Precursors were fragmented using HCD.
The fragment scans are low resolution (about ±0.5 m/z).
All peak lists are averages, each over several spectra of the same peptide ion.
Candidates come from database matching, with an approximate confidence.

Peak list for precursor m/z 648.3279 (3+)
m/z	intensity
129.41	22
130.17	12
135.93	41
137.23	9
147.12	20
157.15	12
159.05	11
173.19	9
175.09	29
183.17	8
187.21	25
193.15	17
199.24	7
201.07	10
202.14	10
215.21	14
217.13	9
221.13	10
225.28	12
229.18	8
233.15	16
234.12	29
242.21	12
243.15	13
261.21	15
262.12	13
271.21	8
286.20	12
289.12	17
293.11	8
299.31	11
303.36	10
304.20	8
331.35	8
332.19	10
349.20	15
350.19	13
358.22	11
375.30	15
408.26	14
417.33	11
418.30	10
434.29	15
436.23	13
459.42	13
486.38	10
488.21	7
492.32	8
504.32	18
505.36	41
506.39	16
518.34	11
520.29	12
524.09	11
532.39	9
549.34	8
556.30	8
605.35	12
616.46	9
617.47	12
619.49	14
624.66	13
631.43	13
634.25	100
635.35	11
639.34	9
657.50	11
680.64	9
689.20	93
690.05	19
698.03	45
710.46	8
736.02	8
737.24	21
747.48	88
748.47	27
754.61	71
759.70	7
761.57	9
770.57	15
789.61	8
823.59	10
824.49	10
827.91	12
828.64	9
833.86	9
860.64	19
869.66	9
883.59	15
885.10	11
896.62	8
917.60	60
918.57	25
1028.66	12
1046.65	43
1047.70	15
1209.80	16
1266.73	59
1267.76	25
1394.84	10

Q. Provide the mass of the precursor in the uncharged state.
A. Applying (m/z − 1.00728) × 3 yields 1941.962 Da.

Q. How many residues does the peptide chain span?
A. Number of residues: 17.

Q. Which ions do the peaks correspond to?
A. {"y5 or y11^2+": 634.25, "y6": 747.48, "y13^2+": 754.61, "y8": 917.60, "y11": 1266.73, "y12^2+": 698.03, "y9": 1046.65, "y4": 505.36, "b2": 175.09, "y6 iso1": 748.47, "y8 iso1": 918.57, "y11 iso1": 1267.76, "y1 or a2": 147.12, "y7": 860.64, "b3": 289.12, "y10": 1209.80, "y4 iso1": 506.39, "y9 iso1": 1047.70, "a3": 261.21, "y3": 434.29, "a4": 408.26, "b4": 436.23, "y8^2+": 459.42, "b2-H2O": 157.15, "y14^2+": 827.91, "y10^2+": 605.35, "y9^2+": 524.09, "y15^2+": 885.10, "y2": 303.36, "y12": 1394.84, "b5": 549.34, "b3-H2O": 271.21, "y4-NH3": 488.21}

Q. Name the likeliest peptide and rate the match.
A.
1) SSNFLQGYEGILEAMRK, 99%

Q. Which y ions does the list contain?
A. y2, y3, y4, y6, y7, y8, y9, y10, y11, y12, y13, y14 and y15.

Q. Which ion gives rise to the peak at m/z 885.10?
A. The peak at m/z 885.10 is the ion y15^2+, which here means the last 15 residues (NFLQGYEGILEAMRK), charge 2+.

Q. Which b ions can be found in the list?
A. b2, b3, b4 and b5.